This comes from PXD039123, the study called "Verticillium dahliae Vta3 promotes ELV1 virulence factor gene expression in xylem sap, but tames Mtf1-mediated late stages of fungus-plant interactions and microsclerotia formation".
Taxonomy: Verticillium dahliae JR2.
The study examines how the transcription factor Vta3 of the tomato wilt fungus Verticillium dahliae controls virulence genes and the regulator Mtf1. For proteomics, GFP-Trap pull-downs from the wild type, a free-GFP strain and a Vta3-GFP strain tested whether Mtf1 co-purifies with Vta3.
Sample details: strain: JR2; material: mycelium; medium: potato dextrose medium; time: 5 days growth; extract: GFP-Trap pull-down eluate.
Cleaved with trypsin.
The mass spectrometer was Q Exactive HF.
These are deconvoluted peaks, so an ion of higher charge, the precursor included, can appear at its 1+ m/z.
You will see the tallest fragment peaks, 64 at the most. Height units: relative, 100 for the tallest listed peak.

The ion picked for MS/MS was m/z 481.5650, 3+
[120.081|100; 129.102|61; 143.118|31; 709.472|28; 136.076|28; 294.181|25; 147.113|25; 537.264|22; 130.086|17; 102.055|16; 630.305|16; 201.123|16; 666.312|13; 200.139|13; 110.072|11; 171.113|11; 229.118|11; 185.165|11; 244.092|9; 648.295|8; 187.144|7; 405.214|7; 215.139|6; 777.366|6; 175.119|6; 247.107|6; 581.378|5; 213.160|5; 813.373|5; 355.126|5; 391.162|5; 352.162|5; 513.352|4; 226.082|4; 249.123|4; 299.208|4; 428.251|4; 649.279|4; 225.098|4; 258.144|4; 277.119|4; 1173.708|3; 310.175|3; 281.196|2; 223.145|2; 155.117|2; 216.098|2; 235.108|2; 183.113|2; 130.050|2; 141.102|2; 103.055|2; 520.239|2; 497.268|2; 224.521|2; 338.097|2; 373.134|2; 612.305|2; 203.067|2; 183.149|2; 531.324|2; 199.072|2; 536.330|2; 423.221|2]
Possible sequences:
- AKVESDFENEFK | 0.99
Mods: none
Chemical formula: C64H95N15O23
Error: +0.4 ppm
Matched intensity: 69%
Bond coverage: 10 of 11
Interpreted peaks: {"120.081": "F immonium", "129.102": "y1-H2O", "294.181": "y2", "147.113": "y1", "537.264": "y4", "130.086": "y1-NH3", "102.055": "E immonium", "630.305": "b6", "201.123": "internal VE-CO", "666.312": "y5", "200.139": "b2", "229.118": "internal VE", "244.092": "internal EN", "648.295": "y5-H2O", "405.214": "y3-H2O", "777.366": "b7", "813.373": "y6", "355.126": "internal ENE-H2O", "391.162": "internal FEN", "226.082": "internal EN-H2O", "249.123": "internal FE-CO", "299.208": "b3", "428.251": "b4", "649.279": "y5-NH3", "258.144": "b5 2+", "277.119": "internal FE", "281.196": "b3-H2O", "216.098": "internal EN-CO", "183.113": "b2-NH3", "141.102": "b3-H2O 2+", "520.239": "y4-NH3", "497.268": "b5-H2O", "373.134": "internal ENE", "612.305": "b6-H2O", "203.067": "internal SD", "423.221": "y3"}